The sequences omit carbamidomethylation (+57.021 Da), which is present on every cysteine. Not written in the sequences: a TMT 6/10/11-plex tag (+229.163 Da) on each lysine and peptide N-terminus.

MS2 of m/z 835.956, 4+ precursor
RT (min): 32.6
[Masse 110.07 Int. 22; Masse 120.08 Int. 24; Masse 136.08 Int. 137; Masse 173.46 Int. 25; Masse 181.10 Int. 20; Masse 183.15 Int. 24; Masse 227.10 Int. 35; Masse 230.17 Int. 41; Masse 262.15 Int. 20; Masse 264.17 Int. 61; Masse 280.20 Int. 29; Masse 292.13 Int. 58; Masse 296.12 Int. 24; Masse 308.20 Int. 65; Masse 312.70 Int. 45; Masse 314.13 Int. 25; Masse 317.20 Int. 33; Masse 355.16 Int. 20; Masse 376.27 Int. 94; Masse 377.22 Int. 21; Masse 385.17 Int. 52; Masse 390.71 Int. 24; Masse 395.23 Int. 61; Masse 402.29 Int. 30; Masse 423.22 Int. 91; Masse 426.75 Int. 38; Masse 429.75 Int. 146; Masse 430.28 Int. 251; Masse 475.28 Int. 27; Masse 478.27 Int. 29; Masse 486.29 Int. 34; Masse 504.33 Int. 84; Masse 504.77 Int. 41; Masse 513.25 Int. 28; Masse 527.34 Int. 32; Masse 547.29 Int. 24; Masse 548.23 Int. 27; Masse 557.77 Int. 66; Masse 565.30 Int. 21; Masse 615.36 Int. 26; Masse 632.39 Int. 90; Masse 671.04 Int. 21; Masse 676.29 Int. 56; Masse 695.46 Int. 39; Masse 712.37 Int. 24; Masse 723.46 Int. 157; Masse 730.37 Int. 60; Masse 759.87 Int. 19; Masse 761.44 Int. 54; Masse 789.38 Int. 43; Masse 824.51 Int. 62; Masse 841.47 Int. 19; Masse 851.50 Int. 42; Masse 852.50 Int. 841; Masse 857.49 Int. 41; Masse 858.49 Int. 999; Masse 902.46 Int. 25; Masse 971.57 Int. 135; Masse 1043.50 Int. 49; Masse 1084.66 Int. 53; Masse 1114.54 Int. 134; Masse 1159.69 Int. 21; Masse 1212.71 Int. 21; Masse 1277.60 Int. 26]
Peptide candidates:
  SLPPVEPPISTSFPSEAYQLLPEQQK | 99%
PTMs: only the fixed ones | Molecular formula: C148[13C]8H244N32[15N]2O46 | Calculated mass: 3339.8008 Da | Backbone bonds with an ion: 14 of 25 | Precursor neutral mass: 3339.795 Da
Ion assignments: 376.27 = y1; 504.33 = y2; 632.39 = y3; 761.44 = y4; 858.49 = y5; 429.75 = y5 2+; 971.57 = y6; 486.29 = y6 2+; 1084.66 = y7; 1212.71 = y8; 317.20 = b1; 430.28 = b2; 527.34 = b3; 723.46 = b5; 852.50 = b6; 1159.69 = b9; 615.36 = y3-NH3; 841.47 = y5-NH3; 402.29 = a2; 695.46 = a5; 824.51 = a6; 227.10 = internal EP; 292.13 = internal YQ; 296.12 = internal PSE-H2O; 308.20 = internal LPP; 314.13 = internal PSE; 355.16 = internal PEQ; 385.17 = internal PSEA; 395.23 = internal PPIS; 423.22 = internal PPVE; 548.23 = internal PSEAY; 676.29 = internal PSEAYQ; 120.08 = immonium F; 136.08 = immonium Y; 230.17 = intact tag

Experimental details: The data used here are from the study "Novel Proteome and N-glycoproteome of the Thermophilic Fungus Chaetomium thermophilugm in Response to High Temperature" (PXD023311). Species: Thermochaetoides thermophila. The sample: strain: CGMCC 3.17990; material: mycelium; medium: CCM medium; time: 3 days growth; temperature: 30, 50 and 55 °C mixed in one TMT set; fraction: 7. Proteins were subjected to digestion with trypsin. Tandem mass spectra were obtained on Q Exactive Plus by means of HCD fragmentation.